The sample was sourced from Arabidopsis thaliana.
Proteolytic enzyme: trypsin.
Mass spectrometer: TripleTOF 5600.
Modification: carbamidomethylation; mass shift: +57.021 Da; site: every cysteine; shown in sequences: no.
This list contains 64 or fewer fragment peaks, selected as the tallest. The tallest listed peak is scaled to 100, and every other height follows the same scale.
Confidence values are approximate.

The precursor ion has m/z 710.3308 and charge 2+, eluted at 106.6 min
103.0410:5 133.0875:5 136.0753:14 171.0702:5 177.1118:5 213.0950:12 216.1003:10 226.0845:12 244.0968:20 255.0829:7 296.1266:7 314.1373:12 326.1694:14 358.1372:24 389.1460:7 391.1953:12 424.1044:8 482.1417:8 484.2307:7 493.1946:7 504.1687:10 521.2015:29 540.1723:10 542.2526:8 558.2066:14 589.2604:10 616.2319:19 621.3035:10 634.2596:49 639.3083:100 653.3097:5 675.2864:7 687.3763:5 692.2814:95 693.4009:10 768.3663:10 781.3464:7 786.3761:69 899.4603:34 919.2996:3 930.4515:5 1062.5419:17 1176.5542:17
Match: NENYLFPDTIGH
P(correct): 0.99
Other contenders: none
PTMs: none | Theoretical neutral mass: 1418.6466 Da | Precursor mass error: +0.3 ppm | Explained intensity: 56% | Measured neutral mass: 1418.647 Da | Termini: one end was not made by the enzyme | Order taken from the database: D8-I10, G11-H12
What each peak is: 213.0950: y2, 542.2526: y5, 639.3083: y6, 786.3761: y7, 899.4603: y8, 1062.5419: y9, 1176.5542: y10, 653.3097: y11 2+, 244.0968: b2, 358.1372: b3, 521.2015: b4, 781.3464: b6, 621.3035: y6-H2O, 768.3663: y7-H2O, 226.0845: b2-H2O, 504.1687: b4-NH3, 216.1003: a2, 391.1953: int(NYL), 136.0753: imm Y